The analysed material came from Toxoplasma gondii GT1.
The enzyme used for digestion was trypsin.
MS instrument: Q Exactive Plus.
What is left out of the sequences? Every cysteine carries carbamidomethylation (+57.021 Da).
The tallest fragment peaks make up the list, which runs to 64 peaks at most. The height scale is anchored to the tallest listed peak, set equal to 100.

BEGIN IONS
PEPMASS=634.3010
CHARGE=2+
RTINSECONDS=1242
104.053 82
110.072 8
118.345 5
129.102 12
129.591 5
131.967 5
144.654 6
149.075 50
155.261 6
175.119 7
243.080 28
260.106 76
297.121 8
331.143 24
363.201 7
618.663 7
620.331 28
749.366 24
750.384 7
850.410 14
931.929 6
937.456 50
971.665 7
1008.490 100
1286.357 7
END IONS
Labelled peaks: 175.119 (y1), 363.201 (y3), 620.331 (y6), 749.366 (y7), 850.410 (y8), 937.456 (y9), 1008.490 (y10), 260.106 (b2), 331.143 (b3), 243.080 (b2-NH3), 104.053 (imm. M)
Putative peptide: MQASTEASVSTR [confident, 99%]
Modified residues: none; Elemental formula: C49H86N16O21S; Calculated mass: 1266.5874 Da; Precursor mass error: +0.0 ppm; Intensity explained: 76%; Cleavages seen: 7 of 11; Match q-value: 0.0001; Observed mass: 1266.587 Da